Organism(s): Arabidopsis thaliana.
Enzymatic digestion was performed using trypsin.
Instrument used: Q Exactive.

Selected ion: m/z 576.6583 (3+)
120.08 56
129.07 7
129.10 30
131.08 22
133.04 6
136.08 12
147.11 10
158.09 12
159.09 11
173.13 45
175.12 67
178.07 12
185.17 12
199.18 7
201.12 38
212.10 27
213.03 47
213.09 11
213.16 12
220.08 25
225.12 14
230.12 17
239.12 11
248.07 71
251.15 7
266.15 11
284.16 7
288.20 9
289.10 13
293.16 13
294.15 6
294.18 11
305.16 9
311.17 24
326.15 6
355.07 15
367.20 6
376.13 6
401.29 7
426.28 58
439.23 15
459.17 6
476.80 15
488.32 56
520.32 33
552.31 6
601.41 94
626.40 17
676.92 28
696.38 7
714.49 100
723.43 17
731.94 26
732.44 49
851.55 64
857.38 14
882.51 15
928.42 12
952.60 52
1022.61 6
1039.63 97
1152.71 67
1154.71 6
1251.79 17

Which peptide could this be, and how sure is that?
SC[+57.0215]QTVLSTHLLSILR (confident, 99%)

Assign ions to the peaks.
* 133.04 = imm C(cam)
* 158.09 = y1-NH3
* 173.13 = int. TV-CO
* 175.12 = y1
* 185.17 = int. VL-CO
* 201.12 = int. TV
* 212.10 = int. QT-H2O
* 213.16 = int. VL
* 220.08 = a2
* 230.12 = int. QT
* 239.12 = int. TH
* 248.07 = b2
* 251.15 = int. HL
* 288.20 = y2
* 289.10 = int. C[+57.0215]Q
* 326.15 = int. STH
* 376.13 = b3
* 401.29 = y3
* 426.28 = y7(2+)
* 439.23 = int. LSTH
* 459.17 = b4-H2O
* 476.80 = y8(2+)
* 488.32 = y4
* 520.32 = y9(2+)
* 601.41 = y5
* 626.40 = y11(2+)
* 676.92 = y12(2+)
* 714.49 = y6
* 731.94 = y13-H2O(2+)
* 732.44 = y13-NH3(2+)
* 851.55 = y7
* 952.60 = y8
* 1022.61 = y9-NH3
* 1039.63 = y9
* 1152.71 = y10
* 1251.79 = y11

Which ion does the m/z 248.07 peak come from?
m/z 248.07 is b2: the first 2 residues (SC), charge 1+.

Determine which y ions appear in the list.
y1, y2, y3, y4, y5, y6, y7, y8, y9, y10, y11 and y12.